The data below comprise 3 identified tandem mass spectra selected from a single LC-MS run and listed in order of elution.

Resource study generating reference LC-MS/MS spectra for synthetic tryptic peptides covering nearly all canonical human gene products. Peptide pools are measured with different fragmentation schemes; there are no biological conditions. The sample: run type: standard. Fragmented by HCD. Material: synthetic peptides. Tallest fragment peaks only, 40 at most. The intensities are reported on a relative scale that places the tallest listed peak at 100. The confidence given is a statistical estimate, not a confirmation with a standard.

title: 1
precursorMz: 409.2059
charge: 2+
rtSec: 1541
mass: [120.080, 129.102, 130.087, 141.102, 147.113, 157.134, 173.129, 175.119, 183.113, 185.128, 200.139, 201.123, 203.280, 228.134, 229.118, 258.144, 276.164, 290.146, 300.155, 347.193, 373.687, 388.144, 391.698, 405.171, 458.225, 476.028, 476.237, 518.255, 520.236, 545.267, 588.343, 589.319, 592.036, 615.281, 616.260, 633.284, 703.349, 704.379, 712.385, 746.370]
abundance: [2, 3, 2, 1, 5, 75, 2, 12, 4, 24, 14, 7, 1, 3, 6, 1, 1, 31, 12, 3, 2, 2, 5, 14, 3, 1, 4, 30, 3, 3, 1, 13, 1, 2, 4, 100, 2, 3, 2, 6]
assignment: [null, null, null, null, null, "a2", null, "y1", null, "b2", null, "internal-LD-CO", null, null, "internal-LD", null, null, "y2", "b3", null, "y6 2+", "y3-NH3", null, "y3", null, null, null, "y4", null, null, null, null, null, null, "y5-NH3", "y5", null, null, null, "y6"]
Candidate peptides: {"ALDLDDR": "99%"}

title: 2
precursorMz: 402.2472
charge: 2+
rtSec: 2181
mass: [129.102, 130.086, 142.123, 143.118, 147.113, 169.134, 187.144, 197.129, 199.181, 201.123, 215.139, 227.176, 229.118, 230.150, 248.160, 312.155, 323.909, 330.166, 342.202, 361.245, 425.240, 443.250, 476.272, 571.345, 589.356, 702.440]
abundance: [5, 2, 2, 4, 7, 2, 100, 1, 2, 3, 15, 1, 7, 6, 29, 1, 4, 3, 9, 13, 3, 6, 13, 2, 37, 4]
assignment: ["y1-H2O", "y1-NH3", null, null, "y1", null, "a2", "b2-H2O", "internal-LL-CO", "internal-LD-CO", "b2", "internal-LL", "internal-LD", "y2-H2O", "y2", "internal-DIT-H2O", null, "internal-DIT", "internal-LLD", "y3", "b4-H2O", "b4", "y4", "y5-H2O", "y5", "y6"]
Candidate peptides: {"TLLDITK": "99%"}

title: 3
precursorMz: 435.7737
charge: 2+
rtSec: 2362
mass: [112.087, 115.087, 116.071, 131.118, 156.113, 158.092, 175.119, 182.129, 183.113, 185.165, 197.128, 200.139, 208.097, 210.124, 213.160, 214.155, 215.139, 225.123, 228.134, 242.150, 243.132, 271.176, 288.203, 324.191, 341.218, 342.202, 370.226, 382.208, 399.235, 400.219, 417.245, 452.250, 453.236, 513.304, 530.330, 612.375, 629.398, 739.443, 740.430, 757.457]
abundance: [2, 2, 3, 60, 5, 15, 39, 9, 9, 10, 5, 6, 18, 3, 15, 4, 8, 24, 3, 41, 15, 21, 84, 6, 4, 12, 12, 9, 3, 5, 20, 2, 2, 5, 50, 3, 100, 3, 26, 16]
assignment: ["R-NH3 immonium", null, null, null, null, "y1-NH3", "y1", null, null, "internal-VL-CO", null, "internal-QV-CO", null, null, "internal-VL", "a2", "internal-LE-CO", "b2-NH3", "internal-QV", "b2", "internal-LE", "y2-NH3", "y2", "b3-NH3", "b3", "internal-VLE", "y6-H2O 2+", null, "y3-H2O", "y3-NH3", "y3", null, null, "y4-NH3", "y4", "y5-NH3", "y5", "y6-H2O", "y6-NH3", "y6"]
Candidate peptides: {"LQVLELR": "99%"}